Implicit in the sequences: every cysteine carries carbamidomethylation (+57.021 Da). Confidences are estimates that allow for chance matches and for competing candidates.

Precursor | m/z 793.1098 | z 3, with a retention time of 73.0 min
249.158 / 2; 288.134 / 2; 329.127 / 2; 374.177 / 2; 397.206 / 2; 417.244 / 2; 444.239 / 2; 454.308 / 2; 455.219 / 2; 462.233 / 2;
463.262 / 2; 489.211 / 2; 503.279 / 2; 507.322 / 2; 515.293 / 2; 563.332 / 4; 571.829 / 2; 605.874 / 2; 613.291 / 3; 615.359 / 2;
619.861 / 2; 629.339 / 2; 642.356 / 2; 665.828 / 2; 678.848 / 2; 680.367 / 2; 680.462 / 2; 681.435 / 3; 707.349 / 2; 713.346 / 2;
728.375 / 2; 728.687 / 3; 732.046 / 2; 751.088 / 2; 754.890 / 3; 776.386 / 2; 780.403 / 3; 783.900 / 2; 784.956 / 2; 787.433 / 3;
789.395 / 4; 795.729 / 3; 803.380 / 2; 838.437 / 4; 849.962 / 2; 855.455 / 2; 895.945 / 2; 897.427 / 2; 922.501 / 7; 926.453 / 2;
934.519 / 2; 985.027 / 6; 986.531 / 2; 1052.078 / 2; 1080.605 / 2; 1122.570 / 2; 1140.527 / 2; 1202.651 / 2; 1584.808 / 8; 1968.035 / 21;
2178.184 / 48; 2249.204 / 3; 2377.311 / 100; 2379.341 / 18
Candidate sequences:
1. KAPITVANFVTLAEGKNEFVTK: 0.90
Modifications: none | Monoisotopic mass: 2376.3053 Da | Mass error: +1.0 ppm | Explained intensity: 59% | Cleavages seen: 7 of 21 | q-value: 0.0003 | Measured neutral mass: 2376.308 Da
Peak annotations: 462.233: int NFVT, 463.262: b(9)-NH3 2+, 571.829: b(11) 2+, 619.861: b(12)-NH3 2+, 681.435: b(7), 787.433: precursor-NH3 3+, 922.501: y(8), 1080.605: y(20)-H2O 2+, 1122.570: y(10), 1968.035: y(18), 2178.184: y(20), 2249.204: y(21), 2377.311: precursor

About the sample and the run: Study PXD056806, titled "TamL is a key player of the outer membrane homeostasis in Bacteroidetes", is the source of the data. Derived from Flavobacterium johnsoniae. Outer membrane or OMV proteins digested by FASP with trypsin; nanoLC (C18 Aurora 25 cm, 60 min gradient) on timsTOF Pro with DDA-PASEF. Conditions of this sample: medium: CYE medium. Cleavage enzyme: trypsin. The peptides were measured on timsTOF Pro.